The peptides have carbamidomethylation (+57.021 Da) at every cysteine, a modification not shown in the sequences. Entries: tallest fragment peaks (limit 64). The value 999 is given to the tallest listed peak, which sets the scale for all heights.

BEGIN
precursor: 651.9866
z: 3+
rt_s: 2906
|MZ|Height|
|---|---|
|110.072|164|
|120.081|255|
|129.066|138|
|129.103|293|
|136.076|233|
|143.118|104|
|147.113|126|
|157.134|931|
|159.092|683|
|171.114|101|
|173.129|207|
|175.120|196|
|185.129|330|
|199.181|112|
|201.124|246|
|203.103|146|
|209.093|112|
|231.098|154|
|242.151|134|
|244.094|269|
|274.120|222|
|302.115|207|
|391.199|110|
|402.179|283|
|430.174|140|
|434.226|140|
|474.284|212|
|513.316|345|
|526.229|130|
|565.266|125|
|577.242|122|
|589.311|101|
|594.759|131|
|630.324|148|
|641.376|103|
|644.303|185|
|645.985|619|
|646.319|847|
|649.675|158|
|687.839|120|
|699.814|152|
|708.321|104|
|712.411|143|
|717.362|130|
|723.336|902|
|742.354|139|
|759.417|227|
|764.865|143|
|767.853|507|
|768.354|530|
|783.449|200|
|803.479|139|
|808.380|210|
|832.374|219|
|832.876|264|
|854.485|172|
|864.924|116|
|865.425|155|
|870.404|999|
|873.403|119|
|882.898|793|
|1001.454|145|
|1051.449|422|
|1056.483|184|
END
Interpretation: QPLSIQVHPDDEYAWR
Confidence: 99%
Chemical formula: C88H128N24O27; Calculated monoisotopic mass: 1952.9381 Da; Error: -0.1 ppm; Explained intensity: 27%; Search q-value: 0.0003; Precursor neutral mass: 1952.938 Da
Marked peaks:
prec-NH3+++: 646.32
imm W: 159.09
prec-H2O+++: 645.99
y8: 1051.45
imm Y: 136.08
y13++: 808.38
y1: 175.12
imm H: 110.07
y14++ 13C: 865.43
y11-NH3++: 699.81
y12++: 764.87
y9++: 594.76
y8++: 526.23
y14++: 864.92
b2-NH3: 209.09
y11++: 708.32

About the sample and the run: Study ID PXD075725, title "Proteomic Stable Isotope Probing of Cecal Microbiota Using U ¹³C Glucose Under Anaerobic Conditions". Recorded for this sample: organism: mouse cecal microbiota; treatment: 100% U-13C glucose labelling; medium: deoxygenated M9 medium with 0.3 g/L sodium thioglycolate; setting: anaerobic incubation. The proteins underwent trypsin digestion. The fragmentation method was HCD, and the measurements were made on Orbitrap Fusion Lumos.